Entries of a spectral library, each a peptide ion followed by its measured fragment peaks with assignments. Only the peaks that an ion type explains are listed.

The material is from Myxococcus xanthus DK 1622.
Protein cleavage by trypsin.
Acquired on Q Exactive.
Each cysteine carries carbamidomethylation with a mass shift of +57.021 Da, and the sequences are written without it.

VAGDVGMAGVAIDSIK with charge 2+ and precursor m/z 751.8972
#1 1061.566 100 y11
#2 343.161 83 b4
#3 171.113 59 b2
#4 873.502 55 y9
#5 802.468 47 y8
#6 143.118 40 a2
#7 315.166 31 a4
#8 244.093 30 int. AGD
#9 646.377 28 y6
#10 129.102 26 y1-H2O
#11 462.256 24 y4
#12 414.237 21 a5
#13 1004.541 19 y10
#14 173.128 19 int. SI-CO
#15 1160.636 18 y12
#16 147.113 17 y1
#17 201.123 17 int. SI
#18 347.229 17 y3
#19 228.134 16 b3
#20 1332.679 16 y14
#21 272.124 14 int. GDV
#22 575.340 12 y5
#23 300.155 10 int. AID
#24 298.139 8 int. IDS-H2O
#25 130.086 7 y1-NH3
#26 442.228 7 b5
#27 329.147 7 int. GDVG
#28 745.442 6 y7
#29 288.136 5 int. VGM
#30 316.150 5 int. IDS
Posterior probability: 0.99

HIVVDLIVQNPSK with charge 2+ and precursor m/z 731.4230
#1 223.155 100 a2
#2 251.150 72 b2
#3 110.072 57 H immonium
#4 1211.702 43 y11
#5 332.208 25 b3-H2O
#6 331.198 21 y3
#7 350.219 19 b3
#8 1112.630 17 y10
#9 228.134 12 int. VQ
#10 445.240 12 y4
#11 672.366 11 y6
#12 1013.562 10 y9
#13 573.298 10 y5
#14 129.103 9 y1-H2O
#15 677.398 8 b6
#16 790.482 8 b7
#17 147.113 7 y1
#18 564.315 7 b5
#19 898.536 6 y8
#20 449.287 6 b4
#21 1324.776 6 y12
#22 441.272 6 int. VDLI
#23 428.213 6 y4-NH3
#24 427.258 5 int. IVVD
#25 785.453 5 y7
#26 556.274 5 y5-NH3
#27 313.187 5 y3-H2O
#28 101.071 4 Q immonium
#29 234.145 4 y2
Posterior probability: 0.99

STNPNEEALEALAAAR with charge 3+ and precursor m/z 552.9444
#1 388.230 100 y4
#2 572.352 67 y6
#3 501.314 58 y5
#4 701.394 54 y7
#5 175.119 43 y1
#6 317.193 43 y3
#7 157.134 22 int. AL-CO
#8 341.145 21 int. PNE
#9 212.103 19 int. NP
#10 243.134 18 int. LE
#11 843.347 17 b8
#12 185.128 16 int. AL
#13 470.190 16 int. PNEE
#14 814.477 15 y8
#15 229.129 12 y2-NH3
#16 541.229 11 int. PNEEA
#17 189.087 11 b2
#18 246.157 11 y2
#19 161.092 10 a2
#20 143.082 10 int. AA
#21 158.093 9 y1-NH3
#22 683.382 9 y7-H2O
#23 215.139 9 int. LE-CO
#24 825.337 8 b8-H2O
#25 772.317 8 b7
#26 171.077 7 b2-H2O
#27 256.165 7 int. ALA
#28 885.519 7 y9
#29 201.087 6 int. EA
#30 643.270 4 b6
#31 300.167 4 y3-NH3
#32 755.287 4 b7-NH3
#33 327.202 3 int. ALAA
#34 296.159 3 int. EAL-H2O
#35 251.161 3 y5^2
#36 115.087 3 int. AA-CO
#37 314.170 3 int. EAL
#38 285.119 3 b3-H2O
#39 654.308 3 int. PNEEAL
Posterior probability: 0.99

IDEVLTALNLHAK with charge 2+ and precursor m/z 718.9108
#1 358.161 100 b3
#2 229.118 98 b2
#3 867.503 72 y8
#4 980.587 69 y9
#5 344.145 47 int. DEV
#6 201.124 41 a2
#7 355.210 36 y3
#8 245.077 34 int. DE
#9 766.457 31 y7
#10 457.230 27 b4
#11 695.424 25 y6
#12 110.072 23 H immonium
#13 129.103 22 y1-H2O
#14 429.235 20 a4
#15 582.333 16 y5
#16 147.113 15 y1
#17 218.150 14 y2
#18 468.294 7 y4
#19 330.166 7 a3
#20 215.139 6 int. LT
#21 130.087 5 y1-NH3
#22 102.056 5 E immonium
#23 1323.711 5 y12
#24 595.844 5 y11-H2O^2
#25 209.104 5 int. HA
#26 742.390 5 b7
#27 197.129 4 int. LT-H2O
#28 185.128 4 int. AL
Posterior probability: 0.99

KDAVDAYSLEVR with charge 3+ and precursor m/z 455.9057
#1 136.076 100 Y immonium
#2 603.346 40 y5
#3 274.187 26 y2
#4 403.230 22 y3
#5 600.300 18 b6
#6 516.314 17 y4
#7 175.119 17 y1
#8 229.118 14 int. EV
#9 173.129 14 int. SL-CO
#10 529.261 10 b5
#11 201.123 9 int. SL
#12 244.129 7 b2
#13 158.092 5 y1-NH3
#14 315.167 4 b3
#15 414.235 4 b4
#16 102.055 4 E immonium
#17 257.161 4 y2-NH3
#18 243.134 3 int. LE
#19 187.072 3 int. DA
#20 766.412 3 y6
#21 572.304 3 a6
#22 286.139 3 int. DAV
#23 143.118 3 int. AV-CO
#24 763.363 3 b7
#25 330.167 3 int. SLE
#26 511.249 3 b5-H2O
#27 215.139 3 int. LE-CO
#28 159.077 3 int. DA-CO
#29 582.288 3 b6-H2O
#30 385.218 3 y3-H2O
#31 342.201 3 int. LEV
#32 171.112 2 int. AV
#33 235.108 2 int. AY
#34 226.119 2 b2-H2O
#35 512.239 2 b5-NH3
#36 585.339 2 y5-H2O
#37 748.402 2 y6-H2O
#38 258.660 2 y4^2
#39 386.207 2 y3-NH3
#40 112.087 2 R-NH3 immonium
Posterior probability: 0.99

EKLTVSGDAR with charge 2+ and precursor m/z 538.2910
#1 246.156 100 y2
#2 240.134 70 b2-H2O
#3 705.350 68 y7
#4 818.436 62 y8
#5 84.082 50 K-NH3 immonium
#6 86.097 48 L/I immonium
#7 175.119 44 y1
#8 604.305 33 y6
#9 505.237 30 y5
#10 371.229 26 b3
#11 187.144 15 int. LT-CO
#12 353.218 14 b3-H2O
#13 258.145 14 b2
#14 158.092 12 y1-NH3
#15 84.045 6 E-H2O immonium
#16 112.087 5 R-NH3 immonium
#17 215.139 5 int. LT
#18 529.286 4 precursor-H2O^2
#19 418.202 4 y4
#20 157.108 4 y1-H2O
Posterior probability: 0.99